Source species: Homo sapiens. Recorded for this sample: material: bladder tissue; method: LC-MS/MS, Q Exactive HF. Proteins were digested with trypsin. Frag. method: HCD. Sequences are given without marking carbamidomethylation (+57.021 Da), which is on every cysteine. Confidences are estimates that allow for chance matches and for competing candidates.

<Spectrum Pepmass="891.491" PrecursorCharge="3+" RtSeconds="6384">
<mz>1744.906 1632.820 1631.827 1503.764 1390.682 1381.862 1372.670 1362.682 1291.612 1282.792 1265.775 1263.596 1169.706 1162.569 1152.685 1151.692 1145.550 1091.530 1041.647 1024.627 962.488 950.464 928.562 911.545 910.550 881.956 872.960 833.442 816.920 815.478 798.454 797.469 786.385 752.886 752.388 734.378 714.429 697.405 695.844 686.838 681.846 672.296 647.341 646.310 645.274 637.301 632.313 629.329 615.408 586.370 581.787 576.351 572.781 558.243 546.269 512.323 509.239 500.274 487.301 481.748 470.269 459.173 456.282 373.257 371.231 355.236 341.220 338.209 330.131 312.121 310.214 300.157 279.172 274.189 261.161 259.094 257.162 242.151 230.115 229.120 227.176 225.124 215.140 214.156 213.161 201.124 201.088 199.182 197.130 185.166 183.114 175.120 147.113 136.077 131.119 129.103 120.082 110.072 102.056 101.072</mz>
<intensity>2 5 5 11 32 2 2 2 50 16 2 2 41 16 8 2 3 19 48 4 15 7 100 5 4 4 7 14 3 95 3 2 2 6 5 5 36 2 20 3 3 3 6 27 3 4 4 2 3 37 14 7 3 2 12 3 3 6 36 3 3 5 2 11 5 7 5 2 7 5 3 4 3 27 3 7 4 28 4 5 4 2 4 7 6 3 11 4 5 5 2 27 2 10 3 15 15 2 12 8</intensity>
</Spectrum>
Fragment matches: 101.072 (imm. Q), 102.056 (imm. E), 120.082 (imm. F), 175.120 (y1), 185.166 (internal VL-CO), 197.130 (internal LT-H2O), 199.182 (internal IL-CO), 201.088 (internal EA), 201.124 (internal VE-CO), 213.161 (internal VL), 214.156 (internal LQ-CO), 215.140 (internal LT), 227.176 (internal IL), 229.120 (internal VE), 230.115 (internal TQ), 242.151 (internal LQ), 257.162 (y2-NH3), 259.094 (internal EE), 274.189 (y2), 300.157 (internal AEV), 312.121 (internal EEA-H2O), 330.131 (internal EEA), 341.220 (internal VLQ), 355.236 (internal LQI), 371.231 (b3), 373.257 (y3), 456.282 (internal QILT), 459.173 (internal EEAE), 481.748 (b8^2), 487.301 (y4), 500.274 (b4), 512.323 (y9-H2O^2), 546.269 (b9^2), 572.781 (b10-H2O^2), 576.351 (y10-H2O^2), 581.787 (b10^2), 586.370 (y5), 629.329 (b5-H2O), 637.301 (b11-H2O^2), 646.310 (b11^2), 647.341 (b5), 686.838 (b12-H2O^2), 695.844 (b12^2), 697.405 (y6-NH3), 714.429 (y6), 734.378 (b6), 752.388 (b13^2), 752.886 (b13^2+i), 797.469 (y7-H2O), 798.454 (y7-NH3), 815.478 (y7), 833.442 (b7), 872.960 (b15^2), 910.550 (y8-H2O), 928.562 (y8), 962.488 (b8), 1024.627 (y9-NH3), 1041.647 (y9), 1091.530 (b9), 1145.550 (b10-NH3), 1151.692 (y10-H2O), 1152.685 (y10-NH3), 1162.569 (b10), 1169.706 (y10), 1265.775 (y11-NH3), 1282.792 (y11), 1291.612 (b11), 1362.682 (a12), 1372.670 (b12-H2O), 1381.862 (y12), 1390.682 (b12), 1503.764 (b13), 1631.827 (b14), 1632.820 (b14+i), 1744.906 (b15)
Putative peptide: KLEEFSVEEAEVLQILTQVNVVR [99%]
Modifications: none; Elemental formula: C119H198N30O39; Calculated monoisotopic mass: 2671.4432 Da; Explained intensity: 91%; Backbone bonds with an ion: 20 of 22; Species: Homo sapiens; Measured neutral mass: 2671.451 Da; Residues the ladder does not order: K1-E3